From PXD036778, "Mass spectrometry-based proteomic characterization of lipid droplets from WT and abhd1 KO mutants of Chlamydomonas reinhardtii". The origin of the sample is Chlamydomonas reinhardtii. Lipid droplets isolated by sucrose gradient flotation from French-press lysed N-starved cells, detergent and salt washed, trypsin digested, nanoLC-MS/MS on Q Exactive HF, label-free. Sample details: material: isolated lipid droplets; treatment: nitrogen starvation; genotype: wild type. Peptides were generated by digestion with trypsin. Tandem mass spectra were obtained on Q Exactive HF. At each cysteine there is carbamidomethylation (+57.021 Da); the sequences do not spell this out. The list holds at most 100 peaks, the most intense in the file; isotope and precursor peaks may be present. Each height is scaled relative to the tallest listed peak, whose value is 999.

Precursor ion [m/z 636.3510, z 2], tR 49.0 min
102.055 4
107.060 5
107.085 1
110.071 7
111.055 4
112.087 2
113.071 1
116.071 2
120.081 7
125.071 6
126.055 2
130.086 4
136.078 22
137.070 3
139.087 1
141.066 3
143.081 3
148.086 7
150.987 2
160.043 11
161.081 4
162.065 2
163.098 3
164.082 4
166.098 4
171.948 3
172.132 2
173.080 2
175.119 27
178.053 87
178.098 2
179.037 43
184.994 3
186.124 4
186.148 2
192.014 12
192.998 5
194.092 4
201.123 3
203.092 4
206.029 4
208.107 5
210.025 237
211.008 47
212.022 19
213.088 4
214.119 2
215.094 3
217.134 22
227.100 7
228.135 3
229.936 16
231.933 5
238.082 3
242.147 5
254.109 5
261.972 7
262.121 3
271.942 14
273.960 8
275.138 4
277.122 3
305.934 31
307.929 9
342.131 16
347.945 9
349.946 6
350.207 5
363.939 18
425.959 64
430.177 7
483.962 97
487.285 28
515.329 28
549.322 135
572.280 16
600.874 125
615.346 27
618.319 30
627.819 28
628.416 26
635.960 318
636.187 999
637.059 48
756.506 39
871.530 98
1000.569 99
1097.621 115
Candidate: SSPEDKLQLVR, probability 0.99
Modifications: none | Molecular formula: C54H94N16O19 | Calculated mass: 1270.6881 Da | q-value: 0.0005 | Species: Chlamydomonas reinhardtii | Residues whose order the peaks leave open: Q8-V10
Labelled peaks:
* 102.06 = imm. E
* 112.09 = imm. R-NH3
* 175.12 = y(1)
* 254.11 = b(3)-H2O
* 342.13 = int(PED)
* 515.33 = y(4)
* 549.32 = y(9)²⁺
* 628.42 = y(5)
* 756.51 = y(6)
* 871.53 = y(7)
* 1000.57 = y(8)
* 1097.62 = y(9)